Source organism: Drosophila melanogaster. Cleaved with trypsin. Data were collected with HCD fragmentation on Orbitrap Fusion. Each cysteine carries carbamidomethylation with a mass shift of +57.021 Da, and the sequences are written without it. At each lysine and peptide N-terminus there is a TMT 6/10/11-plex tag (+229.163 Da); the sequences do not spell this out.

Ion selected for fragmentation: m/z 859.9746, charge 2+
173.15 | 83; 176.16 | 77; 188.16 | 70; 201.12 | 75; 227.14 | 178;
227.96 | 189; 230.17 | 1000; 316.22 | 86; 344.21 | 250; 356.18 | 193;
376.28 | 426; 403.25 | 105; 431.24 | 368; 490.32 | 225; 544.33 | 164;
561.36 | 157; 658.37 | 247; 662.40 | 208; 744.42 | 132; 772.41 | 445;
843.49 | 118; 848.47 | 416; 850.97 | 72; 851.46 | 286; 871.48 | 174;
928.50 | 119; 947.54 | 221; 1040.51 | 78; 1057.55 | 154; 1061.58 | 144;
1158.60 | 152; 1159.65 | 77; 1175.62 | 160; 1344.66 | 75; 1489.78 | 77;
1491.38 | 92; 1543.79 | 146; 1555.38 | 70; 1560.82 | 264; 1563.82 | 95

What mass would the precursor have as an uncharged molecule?
Take the m/z, subtract 1.00728, multiply what remains by 2, and you get 1717.935 Da.

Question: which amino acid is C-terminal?
Lysine, i.e. K.

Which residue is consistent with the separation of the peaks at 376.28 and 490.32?
The spacing comes out at 114.04. That corresponds to asparagine (N), residue mass 114.04.

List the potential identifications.
NSLNNVGETANK
ID confidence: 99%

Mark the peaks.
201.12 [int SL], 230.17 [cleaved tag], 316.22 [a1], 344.21 [b1], 376.28 [y1], 403.25 [a2], 431.24 [b2], 490.32 [y2], 544.33 [b3], 561.36 [y3], 658.37 [b4], 662.40 [y4], 744.42 [a5], 772.41 [b5], 843.49 [a6], 848.47 [y6], 850.97 [prec-H2O++], 851.46 [prec-NH3++], 871.48 [b6], 928.50 [b7], 947.54 [y7], 1040.51 [b8-NH3], 1057.55 [b8], 1061.58 [y8], 1158.60 [b9], 1175.62 [y9]